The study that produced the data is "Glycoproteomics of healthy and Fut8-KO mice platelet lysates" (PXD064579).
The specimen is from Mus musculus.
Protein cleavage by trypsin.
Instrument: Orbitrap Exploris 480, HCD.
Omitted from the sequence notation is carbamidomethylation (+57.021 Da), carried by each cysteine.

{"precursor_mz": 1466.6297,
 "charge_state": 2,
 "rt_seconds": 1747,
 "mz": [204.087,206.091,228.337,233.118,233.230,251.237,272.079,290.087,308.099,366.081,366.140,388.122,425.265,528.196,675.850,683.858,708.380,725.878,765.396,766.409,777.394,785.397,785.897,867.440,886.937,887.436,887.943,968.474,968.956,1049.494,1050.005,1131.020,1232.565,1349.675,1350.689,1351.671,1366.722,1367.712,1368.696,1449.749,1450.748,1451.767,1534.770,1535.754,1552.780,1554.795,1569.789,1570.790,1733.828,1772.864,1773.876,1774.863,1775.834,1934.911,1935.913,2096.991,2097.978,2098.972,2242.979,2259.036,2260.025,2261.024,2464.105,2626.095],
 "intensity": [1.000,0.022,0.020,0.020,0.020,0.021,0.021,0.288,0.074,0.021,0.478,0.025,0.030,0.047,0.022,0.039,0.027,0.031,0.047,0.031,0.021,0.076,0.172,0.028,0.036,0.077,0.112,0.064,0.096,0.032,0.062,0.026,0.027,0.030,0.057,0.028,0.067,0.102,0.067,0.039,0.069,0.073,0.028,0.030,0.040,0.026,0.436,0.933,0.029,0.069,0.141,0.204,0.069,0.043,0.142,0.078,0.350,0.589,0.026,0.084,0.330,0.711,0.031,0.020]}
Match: VVN[+1564.5397]STTGPGEHLR as its M+1 isotope
Estimated probability: 90%
PTMs: an N-glycan of composition HexNAc3Hex4NeuGc1 on N3 | Matched intensity: 80% | Backbone bonds with an ion: 3 of 12 | Protein: Thrombospondin-1 (Thbs1, P35441) | Location: 1065-1077 | Organism: Mus musculus
Fragment annotation:
- 204.09: HexNAc oxonium
- 290.09: NeuGc-H2O oxonium
- 308.10: NeuGc oxonium
- 366.14: HexHexNAc oxonium
- 425.27: y3+
- 528.20: Hex2HexNAc oxonium
- 683.86: Y0++
- 708.38: y6+
- 765.40: y7+
- 785.40: Y1++
- 785.90: Y1++ isotope
- 886.94: Y2++
- 887.44: Y2++ isotope
- 887.94: Y2++ 2nd isotope
- 1366.72: Y0+
- 1569.79: Y1+
- 1570.79: Y1+ isotope
- 1772.86: Y2+
- 1773.88: Y2+ isotope
- 1934.91: Y3+
- 1935.91: Y3+ isotope
- 2096.99: Y4+
- 2097.98: Y4+ isotope
- 2098.97: Y4+ 2nd isotope
- 2259.04: Y5+
- 2260.03: Y5+ isotope
- 2261.02: Y5+ 2nd isotope